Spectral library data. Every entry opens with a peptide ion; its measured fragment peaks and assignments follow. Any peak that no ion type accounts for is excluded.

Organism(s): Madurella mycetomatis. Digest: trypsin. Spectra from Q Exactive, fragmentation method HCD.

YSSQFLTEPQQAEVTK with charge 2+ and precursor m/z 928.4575
-----
- MZ=147.113|INT=0.13 = y1
- MZ=200.105|INT=0.07 = int(QA)
- MZ=216.098|INT=0.32 = int(SQ)
- MZ=223.108|INT=0.26 = a2
- MZ=226.118|INT=0.31 = int(PQ)
- MZ=248.161|INT=0.12 = y2
- MZ=251.103|INT=0.29 = b2
- MZ=285.120|INT=0.14 = int(SSQ-H2O)
- MZ=303.129|INT=0.12 = int(SSQ)
- MZ=311.137|INT=0.12 = int(QAE-H2O)
- MZ=329.144|INT=0.08 = int(QAE)
- MZ=354.178|INT=0.50 = int(PQQ)
- MZ=425.217|INT=0.15 = int(PQQA)
- MZ=450.199|INT=0.10 = int(SSQF)
- MZ=476.272|INT=0.12 = y4
- MZ=547.307|INT=0.24 = y5
- MZ=554.257|INT=0.50 = int(PQQAE)
- MZ=653.328|INT=0.30 = int(PQQAEV)
- MZ=658.342|INT=0.10 = y6-NH3
- MZ=675.369|INT=0.19 = y6
- MZ=883.455|INT=0.15 = y8-NH3
- MZ=900.477|INT=1.00 = y8
- MZ=1029.526|INT=0.18 = y9
- MZ=1130.574|INT=0.44 = y10
- MZ=1243.660|INT=0.13 = y11
-----
Reliability: 99%

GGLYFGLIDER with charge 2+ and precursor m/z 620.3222
-----
- MZ=143.118|INT=0.06 = int(GL-CO)
- MZ=158.092|INT=0.09 = y1-NH3
- MZ=171.113|INT=0.07 = int(GL)
- MZ=175.119|INT=0.39 = y1
- MZ=200.140|INT=0.08 = a3
- MZ=201.123|INT=0.12 = int(ID-CO)
- MZ=205.096|INT=0.14 = int(FG)
- MZ=228.134|INT=0.28 = b3
- MZ=229.118|INT=0.08 = int(ID)
- MZ=283.144|INT=0.18 = int(YF-CO)
- MZ=286.152|INT=0.07 = y2-H2O
- MZ=304.161|INT=1.00 = y2
- MZ=311.138|INT=0.06 = int(YF)
- MZ=318.182|INT=0.08 = int(FGL)
- MZ=368.161|INT=0.08 = int(YFG)
- MZ=402.163|INT=0.08 = y3-NH3
- MZ=419.189|INT=0.06 = y3
- MZ=532.271|INT=0.10 = y4
- MZ=645.362|INT=0.08 = y5
- MZ=702.379|INT=0.64 = y6
- MZ=849.445|INT=0.56 = y7
- MZ=1012.506|INT=0.22 = y8
-----
Reliability: 99%

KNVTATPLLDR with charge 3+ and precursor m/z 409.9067
-----
- MZ=158.092|INT=0.19 = y1-NH3
- MZ=173.128|INT=0.16 = int(VT-CO)
- MZ=175.119|INT=1.00 = y1
- MZ=183.149|INT=0.30 = int(PL-CO)
- MZ=186.124|INT=0.08 = int(NV-CO)
- MZ=201.123|INT=0.08 = int(VT)
- MZ=211.144|INT=0.17 = int(PL)
- MZ=214.119|INT=0.07 = int(NV)
- MZ=226.118|INT=0.07 = b2-NH3
- MZ=243.145|INT=0.09 = b2
- MZ=272.135|INT=0.06 = y2-H2O
- MZ=273.119|INT=0.15 = y2-NH3
- MZ=290.146|INT=0.17 = y2
- MZ=307.186|INT=0.07 = y5++
- MZ=324.204|INT=0.10 = b3-H2O
- MZ=325.187|INT=0.09 = b3-NH3
- MZ=342.211|INT=0.07 = b3
- MZ=386.204|INT=0.09 = y3-NH3
- MZ=403.230|INT=0.64 = y3
- MZ=425.253|INT=0.12 = b4-H2O
- MZ=443.260|INT=0.09 = b4
- MZ=496.286|INT=0.07 = b5-H2O
- MZ=499.290|INT=0.06 = y4-NH3
- MZ=514.299|INT=0.19 = b5
- MZ=516.315|INT=0.61 = y4
- MZ=597.336|INT=0.07 = b6-H2O
- MZ=613.368|INT=0.65 = y5
-----
Reliability: 99%

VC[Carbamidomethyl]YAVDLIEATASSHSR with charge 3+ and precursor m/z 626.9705
-----
- MZ=143.118|INT=0.23 = int(AV-CO)
- MZ=171.113|INT=0.17 = int(AV)
- MZ=175.119|INT=0.24 = y1
- MZ=201.124|INT=0.20 = int(DL-CO)
- MZ=215.140|INT=0.08 = int(IE-CO)
- MZ=229.118|INT=0.17 = int(DL)
- MZ=232.112|INT=0.15 = a2
- MZ=235.107|INT=0.34 = y4-NH3++
- MZ=243.132|INT=0.14 = int(IE)
- MZ=260.105|INT=0.37 = b2
- MZ=262.151|INT=0.12 = y2
- MZ=286.140|INT=0.34 = int(AVD)
- MZ=296.106|INT=0.31 = int(C[Carbamidomethyl]Y-CO)
- MZ=324.101|INT=0.17 = int(C[Carbamidomethyl]Y)
- MZ=328.187|INT=0.19 = int(VDL)
- MZ=364.182|INT=0.08 = y7-H2O++
- MZ=395.137|INT=0.20 = int(C[Carbamidomethyl]YA)
- MZ=399.214|INT=0.16 = y3
- MZ=423.166|INT=0.08 = b3
- MZ=449.203|INT=0.14 = int(YAVD)
- MZ=486.242|INT=0.17 = y4
- MZ=494.208|INT=0.12 = b4
- MZ=573.276|INT=0.37 = y5
- MZ=644.312|INT=0.34 = y6
- MZ=708.299|INT=0.08 = b6
- MZ=727.348|INT=0.09 = y7-H2O
- MZ=745.357|INT=0.51 = y7
- MZ=798.386|INT=0.11 = y8-H2O
- MZ=816.393|INT=0.75 = y8
- MZ=927.433|INT=0.28 = y9-H2O
- MZ=928.422|INT=0.09 = y9-NH3
- MZ=945.438|INT=1.00 = y9
- MZ=1058.525|INT=0.47 = y10
- MZ=1171.606|INT=0.18 = y11
- MZ=1286.634|INT=0.23 = y12
-----
Reliability: 99%

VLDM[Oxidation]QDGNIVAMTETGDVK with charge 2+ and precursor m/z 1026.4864
-----
- MZ=147.113|INT=0.14 = y1
- MZ=185.165|INT=0.32 = a2
- MZ=213.159|INT=0.19 = b2
- MZ=231.097|INT=0.15 = int(TE)
- MZ=246.181|INT=0.43 = y2
- MZ=263.069|INT=0.38 = int(DM[Oxidation])
- MZ=274.105|INT=0.16 = int(TGD)
- MZ=276.102|INT=0.24 = int(M[Oxidation]Q)
- MZ=285.157|INT=0.15 = int(GNI)
- MZ=328.186|INT=0.51 = b3
- MZ=376.153|INT=0.15 = int(LDM[Oxidation])
- MZ=391.128|INT=0.29 = int(DM[Oxidation]Q)
- MZ=418.230|INT=0.30 = y4
- MZ=433.174|INT=0.17 = int(AMTE)
- MZ=475.224|INT=0.19 = b4
- MZ=506.157|INT=0.18 = int(DM[Oxidation]QD)
- MZ=519.276|INT=0.71 = y5
- MZ=648.318|INT=0.21 = y6
- MZ=749.370|INT=0.61 = y7
- MZ=880.404|INT=0.41 = y8
- MZ=951.443|INT=1.00 = y9
- MZ=1050.512|INT=0.97 = y10
- MZ=1334.659|INT=0.43 = y13
-----
Reliability: 99%